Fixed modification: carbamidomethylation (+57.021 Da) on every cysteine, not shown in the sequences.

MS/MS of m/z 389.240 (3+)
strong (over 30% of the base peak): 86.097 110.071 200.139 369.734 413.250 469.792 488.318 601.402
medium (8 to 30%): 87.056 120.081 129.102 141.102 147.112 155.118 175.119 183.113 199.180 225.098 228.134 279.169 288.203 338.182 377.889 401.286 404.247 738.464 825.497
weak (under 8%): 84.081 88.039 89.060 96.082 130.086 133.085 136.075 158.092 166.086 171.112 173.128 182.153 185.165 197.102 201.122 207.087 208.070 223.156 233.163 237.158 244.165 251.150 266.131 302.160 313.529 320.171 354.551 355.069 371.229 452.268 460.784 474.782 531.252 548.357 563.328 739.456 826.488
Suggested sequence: NILSHLSLLR
Certainty: 99%
Not ruled out: n/a
Modified residues: none; Molecular formula: C52H92N16O14; Observed mass: 1164.698 Da; Stretches of unproven order: N1-I2
Fragment annotation: 86.10 immonium L/I; 87.06 a(1); 110.07 immonium H; 158.09 y(1)-NH3; 173.13 int. LS-CO; 175.12 y(1); 183.11 int. LS-H2O; 197.10 int. SH-CO; 200.14 a(2); 201.12 int. LS; 207.09 int. SH-H2O; 223.16 int. HL-CO; 225.10 int. SH; 228.13 b(2); 251.15 int. HL; 288.20 y(2); 313.53 y(8)(3+); 320.17 int. LSH-H2O; 338.18 int. LSH; 369.73 y(6)(2+); 401.29 y(3); 404.25 y(7)-H2O(2+); 413.25 y(7)(2+); 460.78 y(8)-H2O(2+); 469.79 y(8)(2+); 488.32 y(4); 601.40 y(5); 738.46 y(6); 825.50 y(7)

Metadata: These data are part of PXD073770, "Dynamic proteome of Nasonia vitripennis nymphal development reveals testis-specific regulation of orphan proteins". Derived from Nasonia vitripennis. Digestion of the proteins employed trypsin. Instrument | Q Exactive HF.